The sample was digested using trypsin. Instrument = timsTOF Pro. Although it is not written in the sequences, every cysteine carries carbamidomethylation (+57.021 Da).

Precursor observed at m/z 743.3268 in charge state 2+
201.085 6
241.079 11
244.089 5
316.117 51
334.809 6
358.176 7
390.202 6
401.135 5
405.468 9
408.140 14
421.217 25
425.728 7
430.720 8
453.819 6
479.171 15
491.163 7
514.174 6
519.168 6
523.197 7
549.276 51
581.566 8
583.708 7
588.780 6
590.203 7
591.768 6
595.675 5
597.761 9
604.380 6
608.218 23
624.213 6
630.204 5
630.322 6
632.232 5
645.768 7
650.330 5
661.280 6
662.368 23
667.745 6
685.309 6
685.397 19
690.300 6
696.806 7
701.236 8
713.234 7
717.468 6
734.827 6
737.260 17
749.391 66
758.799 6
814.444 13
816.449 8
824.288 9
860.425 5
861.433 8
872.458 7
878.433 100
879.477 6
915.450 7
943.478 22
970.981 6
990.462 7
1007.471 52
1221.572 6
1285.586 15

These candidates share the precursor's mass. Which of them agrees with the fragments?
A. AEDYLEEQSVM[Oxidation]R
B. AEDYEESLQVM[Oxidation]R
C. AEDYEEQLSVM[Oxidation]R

It is B, AEDYEESLQVM[Oxidation]R. Matches (b and y ions) = 6 for A, 13 for B and 10 for C.

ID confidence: very high
Explained peaks:
878.433 y7+
749.391 y6+
1007.471 y8+
549.276 y4+
316.117 b3+
421.217 y3+
662.368 y5+
608.218 b5+
943.478 y8-CH4SO+
685.397 y6-CH4SO+
737.260 b6+
1285.586 y10+
479.171 b4+
408.140 int. EDY
824.288 b7+
430.720 y7-H2O++
590.203 b5-H2O+
990.462 y8-NH3+
734.827 prec-NH3++
1221.572 y10-CH4SO+
201.085 b2+
860.425 y7-H2O+